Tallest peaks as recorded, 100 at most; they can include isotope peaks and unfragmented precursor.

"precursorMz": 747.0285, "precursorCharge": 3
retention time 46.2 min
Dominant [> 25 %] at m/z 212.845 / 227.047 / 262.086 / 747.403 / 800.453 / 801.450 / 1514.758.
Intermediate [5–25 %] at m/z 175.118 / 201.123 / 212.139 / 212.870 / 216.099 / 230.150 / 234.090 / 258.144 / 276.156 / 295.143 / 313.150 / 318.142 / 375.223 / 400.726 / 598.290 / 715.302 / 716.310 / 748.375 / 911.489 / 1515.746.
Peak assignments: 276.156 = y2; 375.223 = y3; 800.453 = y7; 400.726 = y7 2+; 1514.758 = y13; 262.086 = b2; 258.144 = y2-H2O; 911.489 = y8-NH3; 234.090 = a2; 201.123 = IS internal; 212.139 = TK-H2O internal; 216.099 = NT internal; 230.150 = TK internal; 295.143 = PNT-H2O internal; 313.150 = PNT internal; 801.450 = y7 M+1
Candidate sequences:
1. TC[Carbamidomethyl]FSTKPISEC[Carbamidomethyl]QPNTIVEK (confidence 0.90)
Modified residues: carbamidomethylation on C2 and carbamidomethylation on C11 | Molecular formula: C95H155N25O33S2 | Error: -1.1 ppm | Share of listed intensity explained: 63% | Backbone bonds with an ion: 5 of 18 | From protein: VWFD domain-containing protein (DPMN_083580, A0A9D3YA56) | Residues: 221-239 | Observed mass: 2238.064 Da

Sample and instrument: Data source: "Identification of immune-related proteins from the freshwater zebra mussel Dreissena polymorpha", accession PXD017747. The biological material was derived from Dreissena polymorpha. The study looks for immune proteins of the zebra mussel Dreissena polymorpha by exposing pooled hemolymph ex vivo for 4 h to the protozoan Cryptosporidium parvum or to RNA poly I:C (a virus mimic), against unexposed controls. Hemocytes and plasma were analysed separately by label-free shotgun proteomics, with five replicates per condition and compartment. Proteolytic enzyme: trypsin. MS instrument: Q Exactive HF.